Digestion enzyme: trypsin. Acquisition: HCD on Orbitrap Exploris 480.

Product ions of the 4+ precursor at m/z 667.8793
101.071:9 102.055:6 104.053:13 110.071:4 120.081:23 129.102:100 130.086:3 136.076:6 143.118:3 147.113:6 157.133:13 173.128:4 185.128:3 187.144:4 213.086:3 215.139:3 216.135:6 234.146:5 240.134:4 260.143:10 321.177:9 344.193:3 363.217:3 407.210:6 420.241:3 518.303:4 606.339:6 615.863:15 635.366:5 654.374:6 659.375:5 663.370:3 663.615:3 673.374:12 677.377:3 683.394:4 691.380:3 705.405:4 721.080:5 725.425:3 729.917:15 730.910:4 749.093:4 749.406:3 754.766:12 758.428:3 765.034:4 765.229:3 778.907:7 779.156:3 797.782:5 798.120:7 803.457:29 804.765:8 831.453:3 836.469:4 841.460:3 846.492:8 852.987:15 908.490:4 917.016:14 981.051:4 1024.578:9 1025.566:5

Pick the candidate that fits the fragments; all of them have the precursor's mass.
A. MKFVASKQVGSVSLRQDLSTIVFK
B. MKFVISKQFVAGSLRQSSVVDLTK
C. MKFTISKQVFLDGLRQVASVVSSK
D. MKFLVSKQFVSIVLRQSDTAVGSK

Answer: C

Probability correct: 0.99
What each peak is: 101.071 Imm-Q, 104.053 Imm-M, 120.081 Imm-F, 129.102 y1-H2O, 130.086 y1-NH3, 147.113 y1, 187.144 int. TI-CO, 215.139 int. TI, 216.135 y2-H2O, 234.146 y2, 260.143 b2, 321.177 y3, 344.193 int. SKQ, 407.210 b3, 420.241 y4, 606.339 y6, 615.863 y12^2, 654.374 y18^3, 659.375 y7-H2O, 663.370 parent-H2O^4, 663.615 parent-NH3^4, 673.374 y13^2, 677.377 y7, 683.394 y19^3, 721.080 y20^3, 729.917 y14^2, 754.766 y21^3, 758.428 y8-H2O, 803.457 y15^2, 836.469 b7, 841.460 b23^3, 846.492 y23^3, 852.987 y16^2, 908.490 y17-NH3^2, 917.016 y17^2, 981.051 y18^2, 1024.578 y19^2